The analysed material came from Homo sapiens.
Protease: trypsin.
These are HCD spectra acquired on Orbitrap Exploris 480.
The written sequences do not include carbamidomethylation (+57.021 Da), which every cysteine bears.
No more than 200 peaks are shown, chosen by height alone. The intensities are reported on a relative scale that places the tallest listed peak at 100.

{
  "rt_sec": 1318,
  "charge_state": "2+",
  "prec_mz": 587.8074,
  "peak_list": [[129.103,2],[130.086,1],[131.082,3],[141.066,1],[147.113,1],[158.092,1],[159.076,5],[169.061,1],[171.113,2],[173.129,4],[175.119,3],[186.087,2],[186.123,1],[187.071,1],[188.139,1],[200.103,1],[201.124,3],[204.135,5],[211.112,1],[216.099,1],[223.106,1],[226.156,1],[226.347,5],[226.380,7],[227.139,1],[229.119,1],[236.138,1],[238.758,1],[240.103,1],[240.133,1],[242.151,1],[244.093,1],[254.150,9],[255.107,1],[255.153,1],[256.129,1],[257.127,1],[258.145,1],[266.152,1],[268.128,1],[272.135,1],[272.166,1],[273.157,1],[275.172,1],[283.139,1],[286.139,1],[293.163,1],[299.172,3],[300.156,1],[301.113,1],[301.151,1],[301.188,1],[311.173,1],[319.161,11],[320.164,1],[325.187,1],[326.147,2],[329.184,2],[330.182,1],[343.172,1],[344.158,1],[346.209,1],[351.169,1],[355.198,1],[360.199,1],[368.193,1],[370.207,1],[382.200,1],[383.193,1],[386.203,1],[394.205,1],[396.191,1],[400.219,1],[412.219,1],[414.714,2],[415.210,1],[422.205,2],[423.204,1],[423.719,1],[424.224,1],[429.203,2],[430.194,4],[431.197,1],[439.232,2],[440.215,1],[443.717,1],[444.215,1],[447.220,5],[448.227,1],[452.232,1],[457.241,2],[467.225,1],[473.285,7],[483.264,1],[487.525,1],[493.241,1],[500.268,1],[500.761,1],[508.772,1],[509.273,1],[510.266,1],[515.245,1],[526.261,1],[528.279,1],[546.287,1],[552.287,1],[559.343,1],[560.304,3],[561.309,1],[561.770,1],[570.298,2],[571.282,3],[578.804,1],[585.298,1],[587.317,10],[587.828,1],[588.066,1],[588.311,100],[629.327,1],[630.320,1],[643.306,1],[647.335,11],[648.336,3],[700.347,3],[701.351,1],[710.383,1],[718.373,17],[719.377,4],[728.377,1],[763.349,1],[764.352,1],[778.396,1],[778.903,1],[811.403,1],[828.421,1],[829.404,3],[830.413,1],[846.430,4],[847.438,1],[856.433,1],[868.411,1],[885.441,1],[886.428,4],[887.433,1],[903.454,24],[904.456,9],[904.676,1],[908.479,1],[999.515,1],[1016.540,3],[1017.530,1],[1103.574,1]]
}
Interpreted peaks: 129.10: y(1)-H2O | 130.09: y(1)-NH3 | 131.08: a(2) | 141.07: b(2)-H2O | 147.11: y(1) | 158.09: GQ-CO internal | 159.08: b(2) | 171.11: LG internal | 173.13: SL-CO internal | 186.09: GQ internal | 186.12: y(2)-H2O | 200.10: QA internal | 201.12: SL internal | 204.14: y(2) | 216.10: QN(+0.98)-CO internal | 240.13: SLG-H2O internal | 242.15: IQ internal | 244.09: QN(+0.98) internal | 254.15: b(3)-H2O | 255.15: b(3)-H2O M+1 | 257.13: GQA internal | 258.15: SLG internal | 299.17: LGQ internal | 301.11: QN(+0.98)G internal | 301.15: y(3)-H2O | 301.19: a(4) | 311.17: b(4)-H2O | 319.16: y(3) | 320.16: y(3) M+1 | 329.18: b(4) | 344.16: GQAS internal | 370.21: LGQA internal | 386.20: SLGQ internal | 400.22: QASI internal | 414.71: y(8)-H2O++ | 415.21: y(8)-NH3++ | 423.72: y(8)++ | 424.22: y(8)++ M+1 | 430.19: y(4)-NH3 | 431.20: y(4)-NH3 M+1 | 439.23: b(5)-H2O | 440.22: b(5)-NH3 | 443.72: y(9)-NH3++ | 444.22: y(9)-NH3++ M+1 | 447.22: y(4) | 448.23: y(4) M+1 | 452.23: y(9)++ | 457.24: b(5) | 508.77: y(10)++ | 509.27: y(10)++ M+1 | 510.27: b(6)-H2O | 528.28: b(6) | 552.29: y(11)++ | 560.30: y(5) | 561.31: y(5) M+1 | 578.80: prec-H2O++ | 629.33: y(6)-H2O | 647.34: y(6) | 648.34: y(6) M+1 | 710.38: b(8)-H2O | 718.37: y(7) | 719.38: y(7) M+1 | 828.42: y(8)-H2O | 829.40: y(8)-NH3 | 830.41: y(8)-NH3 M+1 | 846.43: y(8) | 847.44: y(8) M+1 | 885.44: y(9)-H2O | 886.43: y(9)-NH3 | 887.43: y(9)-NH3 M+1 | 903.45: y(9) | 904.46: y(9) M+1 | 999.52: y(10)-NH3 | 1016.54: y(10) | 1103.57: y(11)
What it could be: {"ASLGQASIQN(+0.98)GK": "very high, 99%"}
PTMs: deamidation on N10
Monoisotopic mass: 1173.5990 Da
Matched intensity: 51%
Backbone bonds with an ion: 11 of 11
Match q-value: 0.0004
From protein: Serine/threonine-protein kinase MARK2 (MARK2, Q7KZI7)
Species: Homo sapiens